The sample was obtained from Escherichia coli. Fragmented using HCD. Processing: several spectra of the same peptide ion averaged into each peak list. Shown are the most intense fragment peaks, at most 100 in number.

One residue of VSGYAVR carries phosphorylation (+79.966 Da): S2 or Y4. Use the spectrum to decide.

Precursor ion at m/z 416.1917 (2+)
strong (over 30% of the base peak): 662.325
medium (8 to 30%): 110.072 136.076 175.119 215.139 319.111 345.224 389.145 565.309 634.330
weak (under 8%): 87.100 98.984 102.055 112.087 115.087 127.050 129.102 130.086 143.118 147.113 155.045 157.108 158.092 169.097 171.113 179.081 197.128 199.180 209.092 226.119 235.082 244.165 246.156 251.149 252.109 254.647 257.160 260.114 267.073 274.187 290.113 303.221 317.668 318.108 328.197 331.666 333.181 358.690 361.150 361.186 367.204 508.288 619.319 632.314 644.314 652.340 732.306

The location is S2: VS(ph)GYAVR. Placement on S2 fits y4(2+) at 254.647, y4 at 508.288 and y5 at 565.309; placement on Y4 does not.

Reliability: very high, 99%
Annotated peaks:
175.119  y1
274.187  y2
345.224  y3
508.288  y4
254.647  y4(2+)
565.309  y5
732.306  y6
267.073  b2
157.108  y1-18
158.092  y1-17
257.160  y2-17
328.197  y3-17
634.330  y6-98
317.668  y6-98(2+)
169.097  b2-98
226.119  b3-98
367.204  prec-98(2+)
112.087  R-17 immonium
136.076  Y immonium